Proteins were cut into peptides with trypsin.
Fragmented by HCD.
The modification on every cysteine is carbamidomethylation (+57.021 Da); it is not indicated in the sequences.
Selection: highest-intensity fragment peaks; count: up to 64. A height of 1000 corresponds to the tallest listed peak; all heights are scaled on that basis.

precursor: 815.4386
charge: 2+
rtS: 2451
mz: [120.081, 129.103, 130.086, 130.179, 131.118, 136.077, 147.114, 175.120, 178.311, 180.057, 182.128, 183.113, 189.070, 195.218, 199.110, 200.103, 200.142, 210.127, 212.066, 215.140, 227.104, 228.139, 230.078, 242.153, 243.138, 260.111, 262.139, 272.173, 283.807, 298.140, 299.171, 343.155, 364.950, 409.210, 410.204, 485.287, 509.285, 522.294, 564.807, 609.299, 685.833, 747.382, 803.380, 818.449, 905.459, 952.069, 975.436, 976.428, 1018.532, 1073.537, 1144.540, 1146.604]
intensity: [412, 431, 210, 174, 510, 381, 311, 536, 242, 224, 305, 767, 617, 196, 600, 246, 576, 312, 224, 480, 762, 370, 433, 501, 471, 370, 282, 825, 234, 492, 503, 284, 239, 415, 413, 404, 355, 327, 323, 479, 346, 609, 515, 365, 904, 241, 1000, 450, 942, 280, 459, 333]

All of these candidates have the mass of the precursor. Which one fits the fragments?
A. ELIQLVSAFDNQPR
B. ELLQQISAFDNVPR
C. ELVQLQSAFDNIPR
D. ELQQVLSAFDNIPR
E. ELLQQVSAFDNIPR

Candidate B, ELLQQISAFDNVPR. b and y ions that find a matching peak: 4 for A, 8 for B, 3 for C, 3 for D and 5 for E.

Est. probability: 99%
Labelled peaks:
120.081 → F immonium
175.120 → y1
215.140 → a2
243.138 → b2
272.173 → y2
485.287 → y4
564.807 → y10-H2O 2+
747.382 → y6
905.459 → y8
1018.532 → y9
1146.604 → y10